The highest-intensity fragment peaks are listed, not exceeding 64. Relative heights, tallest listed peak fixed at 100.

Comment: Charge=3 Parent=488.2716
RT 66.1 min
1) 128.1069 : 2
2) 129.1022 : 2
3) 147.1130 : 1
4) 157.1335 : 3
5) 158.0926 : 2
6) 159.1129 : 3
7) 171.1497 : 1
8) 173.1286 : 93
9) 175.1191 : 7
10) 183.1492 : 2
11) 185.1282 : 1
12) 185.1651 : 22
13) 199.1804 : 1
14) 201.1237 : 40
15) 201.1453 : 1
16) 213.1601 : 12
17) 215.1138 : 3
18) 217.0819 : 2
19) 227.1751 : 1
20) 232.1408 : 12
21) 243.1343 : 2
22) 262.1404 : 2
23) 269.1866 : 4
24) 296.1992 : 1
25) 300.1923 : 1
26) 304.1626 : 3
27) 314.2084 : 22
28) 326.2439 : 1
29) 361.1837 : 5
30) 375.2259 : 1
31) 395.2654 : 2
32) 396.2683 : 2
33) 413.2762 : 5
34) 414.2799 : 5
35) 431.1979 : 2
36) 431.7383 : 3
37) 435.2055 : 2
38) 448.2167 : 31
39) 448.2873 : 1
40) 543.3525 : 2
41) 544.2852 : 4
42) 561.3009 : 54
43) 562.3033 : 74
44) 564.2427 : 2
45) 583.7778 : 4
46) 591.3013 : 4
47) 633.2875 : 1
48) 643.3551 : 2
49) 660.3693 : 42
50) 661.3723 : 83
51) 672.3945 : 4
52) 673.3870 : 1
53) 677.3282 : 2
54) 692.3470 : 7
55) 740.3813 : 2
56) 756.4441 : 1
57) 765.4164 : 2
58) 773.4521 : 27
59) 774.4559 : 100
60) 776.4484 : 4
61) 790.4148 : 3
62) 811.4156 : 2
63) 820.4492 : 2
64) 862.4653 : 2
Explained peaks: none
Sequence: no confident match
Observed mass: 1461.793 Da
Seems to contain ions of: SIIVLSEGR [z=2] - y1 175.1191, b2 201.1237, y2 232.1408, b3 314.2084, y3 361.1837, b4 413.2762, y4 448.2167, y5 561.3009, y6 660.3693, y7 773.4521

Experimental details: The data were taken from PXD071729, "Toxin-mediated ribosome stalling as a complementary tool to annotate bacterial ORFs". organism=Mycobacterium tuberculosis H37Rv. Cleavage enzyme: trypsin. Instrument: Orbitrap Eclipse.